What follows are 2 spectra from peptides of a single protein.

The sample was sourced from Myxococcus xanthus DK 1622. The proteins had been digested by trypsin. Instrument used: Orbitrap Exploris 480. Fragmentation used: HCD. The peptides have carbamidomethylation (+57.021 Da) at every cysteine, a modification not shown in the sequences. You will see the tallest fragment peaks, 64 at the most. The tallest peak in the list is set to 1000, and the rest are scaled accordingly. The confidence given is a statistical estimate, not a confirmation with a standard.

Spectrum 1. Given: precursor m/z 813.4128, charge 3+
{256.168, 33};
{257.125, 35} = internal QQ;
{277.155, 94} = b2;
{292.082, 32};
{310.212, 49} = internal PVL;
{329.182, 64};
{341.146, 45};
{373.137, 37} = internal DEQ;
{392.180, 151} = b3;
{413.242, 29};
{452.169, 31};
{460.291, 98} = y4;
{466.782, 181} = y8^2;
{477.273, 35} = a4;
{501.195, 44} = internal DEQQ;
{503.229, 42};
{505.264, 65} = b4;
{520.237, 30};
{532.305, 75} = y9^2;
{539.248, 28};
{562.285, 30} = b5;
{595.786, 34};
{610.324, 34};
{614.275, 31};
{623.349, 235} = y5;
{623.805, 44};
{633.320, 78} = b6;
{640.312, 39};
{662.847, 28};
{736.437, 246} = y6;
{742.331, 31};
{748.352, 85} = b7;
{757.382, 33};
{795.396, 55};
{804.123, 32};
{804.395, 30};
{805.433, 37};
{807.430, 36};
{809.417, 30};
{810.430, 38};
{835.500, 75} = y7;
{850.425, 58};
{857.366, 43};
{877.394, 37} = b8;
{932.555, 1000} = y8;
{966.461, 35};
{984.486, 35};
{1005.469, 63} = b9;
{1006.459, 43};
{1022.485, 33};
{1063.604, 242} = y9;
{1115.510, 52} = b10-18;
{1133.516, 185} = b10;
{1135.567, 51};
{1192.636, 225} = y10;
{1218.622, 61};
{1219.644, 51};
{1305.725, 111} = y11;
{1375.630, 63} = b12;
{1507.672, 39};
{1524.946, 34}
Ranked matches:
1) YIDLGADEQQLEMPVLYTIAR | 99%

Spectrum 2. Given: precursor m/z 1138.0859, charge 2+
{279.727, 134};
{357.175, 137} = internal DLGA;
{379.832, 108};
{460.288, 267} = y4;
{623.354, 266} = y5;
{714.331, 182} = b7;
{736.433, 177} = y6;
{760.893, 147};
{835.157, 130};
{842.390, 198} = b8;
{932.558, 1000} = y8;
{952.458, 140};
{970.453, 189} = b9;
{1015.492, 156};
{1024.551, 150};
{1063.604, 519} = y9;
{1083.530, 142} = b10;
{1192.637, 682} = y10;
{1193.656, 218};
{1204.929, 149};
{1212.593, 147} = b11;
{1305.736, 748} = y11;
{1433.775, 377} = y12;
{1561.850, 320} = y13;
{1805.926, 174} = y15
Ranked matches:
1) IDLGADEQQLEMPVLYTIAR | 99%

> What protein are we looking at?
Large ribosomal subunit assembly factor BipA (typA, Q1D6Z7).

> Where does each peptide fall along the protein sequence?
YIDLGADEQQLEMPVLYTIAR (150-170), IDLGADEQQLEMPVLYTIAR (151-170).

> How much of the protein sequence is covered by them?
The peptides include 21 of the 615 residues of the protein (3%).